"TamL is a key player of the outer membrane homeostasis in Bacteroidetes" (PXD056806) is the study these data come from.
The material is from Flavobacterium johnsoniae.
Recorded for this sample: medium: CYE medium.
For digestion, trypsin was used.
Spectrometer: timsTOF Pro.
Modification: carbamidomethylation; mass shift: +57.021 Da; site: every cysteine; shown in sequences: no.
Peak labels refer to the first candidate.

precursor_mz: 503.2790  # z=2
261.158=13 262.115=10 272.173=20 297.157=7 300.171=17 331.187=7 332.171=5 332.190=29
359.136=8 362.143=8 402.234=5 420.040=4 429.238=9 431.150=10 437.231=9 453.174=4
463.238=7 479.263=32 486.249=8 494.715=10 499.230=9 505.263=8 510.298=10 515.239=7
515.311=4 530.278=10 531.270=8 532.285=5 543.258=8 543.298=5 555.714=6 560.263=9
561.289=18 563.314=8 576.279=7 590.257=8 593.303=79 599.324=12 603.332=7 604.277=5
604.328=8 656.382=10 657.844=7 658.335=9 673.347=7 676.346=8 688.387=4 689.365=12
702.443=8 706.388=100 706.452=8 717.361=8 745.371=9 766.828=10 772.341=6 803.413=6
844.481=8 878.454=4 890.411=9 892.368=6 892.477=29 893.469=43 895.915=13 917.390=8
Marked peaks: 706.388 = y(6) | 593.303 = y(5) | 479.263 = y(4) | 332.190 = y(3) | 892.477 = y(7) | 272.173 = a(2) | 300.171 = b(2) | 261.158 = y(2) | 689.365 = y(6)-NH3 | 297.157 = y(5)++ | 576.279 = y(5)-NH3
Top hit: IWLNFANK
Probability: 99%
Lower-ranked matches: none in contention
Formula: C49H72N12O11 | Theoretical neutral mass: 1004.5444 Da | Intensity explained: 43% | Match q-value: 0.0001 | Measured neutral mass: 1004.543 Da | Stretches of unproven order: N7-K8